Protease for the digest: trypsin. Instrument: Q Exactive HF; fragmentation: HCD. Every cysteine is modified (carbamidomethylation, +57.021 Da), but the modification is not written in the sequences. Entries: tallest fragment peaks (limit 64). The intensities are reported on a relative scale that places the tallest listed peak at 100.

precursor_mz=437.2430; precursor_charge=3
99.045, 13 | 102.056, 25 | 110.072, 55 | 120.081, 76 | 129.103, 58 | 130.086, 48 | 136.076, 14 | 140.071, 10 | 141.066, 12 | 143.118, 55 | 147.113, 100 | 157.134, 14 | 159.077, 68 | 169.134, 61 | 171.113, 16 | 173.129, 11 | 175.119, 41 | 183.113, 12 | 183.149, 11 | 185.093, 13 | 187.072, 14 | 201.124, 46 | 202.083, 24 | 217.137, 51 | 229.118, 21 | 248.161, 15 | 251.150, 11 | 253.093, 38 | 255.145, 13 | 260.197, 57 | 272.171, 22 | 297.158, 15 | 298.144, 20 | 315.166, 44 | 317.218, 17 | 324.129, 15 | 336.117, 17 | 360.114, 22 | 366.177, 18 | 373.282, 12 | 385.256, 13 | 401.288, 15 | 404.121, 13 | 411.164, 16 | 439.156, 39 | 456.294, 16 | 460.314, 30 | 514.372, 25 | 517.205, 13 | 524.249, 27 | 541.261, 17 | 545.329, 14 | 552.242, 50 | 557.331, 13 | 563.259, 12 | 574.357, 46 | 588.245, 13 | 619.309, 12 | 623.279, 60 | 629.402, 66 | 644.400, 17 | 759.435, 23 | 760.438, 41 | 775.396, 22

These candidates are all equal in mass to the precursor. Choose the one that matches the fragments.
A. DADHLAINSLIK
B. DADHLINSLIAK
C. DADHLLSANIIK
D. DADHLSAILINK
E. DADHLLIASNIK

A, namely DADHLAINSLIK. Series b and y, matched ions: 9 for A, 4 for B, 6 for C, 4 for D and 5 for E.

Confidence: 98%
Ions assigned:
m/z 147.113: y1
m/z 260.197: y2
m/z 373.282: y3
m/z 460.314: y4
m/z 574.357: y5
m/z 187.072: b2
m/z 439.156: b4
m/z 552.242: b5
m/z 623.279: b6
m/z 129.103: y1-H2O
m/z 130.086: y1-NH3
m/z 557.331: y5-NH3
m/z 159.077: a2
m/z 411.164: a4
m/z 524.249: a5
m/z 297.158: int INS-H2O
m/z 315.166: int INS
m/z 324.129: int ADH
m/z 366.177: int DHL
m/z 110.072: immonium H